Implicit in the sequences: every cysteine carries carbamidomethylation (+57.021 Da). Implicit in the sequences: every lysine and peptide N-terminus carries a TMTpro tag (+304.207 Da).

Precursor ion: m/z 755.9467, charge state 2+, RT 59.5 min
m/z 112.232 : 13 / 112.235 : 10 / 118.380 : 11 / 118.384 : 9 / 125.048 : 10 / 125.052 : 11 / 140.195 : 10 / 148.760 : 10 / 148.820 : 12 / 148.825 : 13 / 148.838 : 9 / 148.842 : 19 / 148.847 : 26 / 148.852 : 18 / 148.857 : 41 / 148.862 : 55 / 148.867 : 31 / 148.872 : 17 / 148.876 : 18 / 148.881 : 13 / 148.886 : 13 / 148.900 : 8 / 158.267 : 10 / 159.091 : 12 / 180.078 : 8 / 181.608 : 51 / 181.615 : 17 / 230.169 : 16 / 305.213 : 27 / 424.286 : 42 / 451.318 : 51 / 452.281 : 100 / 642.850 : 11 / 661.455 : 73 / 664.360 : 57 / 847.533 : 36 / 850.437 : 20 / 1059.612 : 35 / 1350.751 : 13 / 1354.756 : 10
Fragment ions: 451.318 is y1, 661.455 is y3, 847.533 is y4, 1059.612 is y6, 452.281 is b1, 664.360 is b3, 850.437 is b4, 424.286 is a1, 159.091 is imm W, 305.213 is intact tag
Putative IDs: {"FPDWPIK": "fairly high"}
Mods: only the fixed ones
Calculated mass: 1509.8841 Da
Precursor error: -3.5 ppm
Intensity explained: 47%
Bonds covered: 4 of 6
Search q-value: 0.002
Source protein: DnaJ homolog subfamily C member 13 (DNAJC13, O75165)
Protein positions: 1267-1273
Organism: Homo sapiens
Stretches of unproven order: P2-D3, P5-I6

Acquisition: In terms of species, the sample is from Homo sapiens. The sample: material: Merkel cell carcinoma cells. Proteolysis was carried out with trypsin. Instrument and fragmentation method: Orbitrap Eclipse, HCD.